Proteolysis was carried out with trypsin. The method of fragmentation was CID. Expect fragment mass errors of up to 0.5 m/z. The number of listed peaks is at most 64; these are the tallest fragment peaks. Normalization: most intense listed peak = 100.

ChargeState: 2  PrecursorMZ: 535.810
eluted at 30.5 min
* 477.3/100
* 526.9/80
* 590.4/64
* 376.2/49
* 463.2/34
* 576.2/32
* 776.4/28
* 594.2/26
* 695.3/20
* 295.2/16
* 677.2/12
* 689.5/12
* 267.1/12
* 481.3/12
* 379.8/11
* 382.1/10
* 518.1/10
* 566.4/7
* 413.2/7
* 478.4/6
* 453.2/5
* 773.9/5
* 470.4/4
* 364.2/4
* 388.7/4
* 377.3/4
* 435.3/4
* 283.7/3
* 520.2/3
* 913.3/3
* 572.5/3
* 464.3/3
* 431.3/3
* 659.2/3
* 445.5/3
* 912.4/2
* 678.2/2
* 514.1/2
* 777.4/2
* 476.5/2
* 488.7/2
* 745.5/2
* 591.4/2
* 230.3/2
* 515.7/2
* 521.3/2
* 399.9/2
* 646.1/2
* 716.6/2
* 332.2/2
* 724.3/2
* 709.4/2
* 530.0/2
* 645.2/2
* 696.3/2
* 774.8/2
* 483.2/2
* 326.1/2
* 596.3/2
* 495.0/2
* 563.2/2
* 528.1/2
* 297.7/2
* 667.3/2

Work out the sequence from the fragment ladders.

The precursor is at m/z 535.810, its charge is 2+, and its neutral mass is 1069.605 Da.

Start at 19.018 (water plus a proton) and follow the y series from the C-terminus:
y1 376.2: +357.2 = K(+229.16)
y2 477.3: +101.1 = T
y3 590.4: +113.1 = L/I
y4 689.5: +99.1 = V
y5 776.4: +86.9 = S
From the last y ion to the whole peptide (MH+): 294.2 = a gap, perhaps F + F, or F + M(+15.99), or M + Y, or M(+15.99) + M(+15.99)

Beginning at a proton (1.007), read the b ions from the N-terminus:
b2 295.2: +294.2 = a gap, perhaps F + F, or F + M(+15.99), or M + Y, or M(+15.99) + M(+15.99)
b3 382.1: +86.9 = S
b4 481.3: +99.2 = V
b5 594.2: +112.9 = L/I
b6 695.3: +101.1 = T
Gap from the last b ion to MH+ - H2O: 357.3 = K(+229.16)

Together the steps give <294.2>SVLTK(+229.16), with each open stretch written as its mass. I and L are not distinguished.

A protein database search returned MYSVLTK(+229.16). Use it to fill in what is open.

294.2 = MY (calculated 294.104)
The whole peptide comes to 1069.604 Da, against 1069.605 measured.

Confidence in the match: 99%
Marked peaks:
* 267.1 = a_2
* 295.2 = b_2
* 364.2 = b_3-H2O
* 376.2 = y_1
* 377.3 = y_1 isotope
* 379.8 = y_5-H2O^2
* 382.1 = b_3
* 453.2 = a_4
* 463.2 = b_4-H2O
* 464.3 = b_4-H2O isotope
* 470.4 = y_6^2
* 477.3 = y_2
* 478.4 = y_2 isotope
* 481.3 = b_4
* 526.9 = precursor-H2O^2
* 576.2 = b_5-H2O
* 590.4 = y_3
* 591.4 = y_3 isotope
* 594.2 = b_5
* 677.2 = b_6-H2O
* 678.2 = b_6-H2O isotope
* 689.5 = y_4
* 695.3 = b_6
* 696.3 = b_6 isotope
* 776.4 = y_5
* 777.4 = y_5 isotope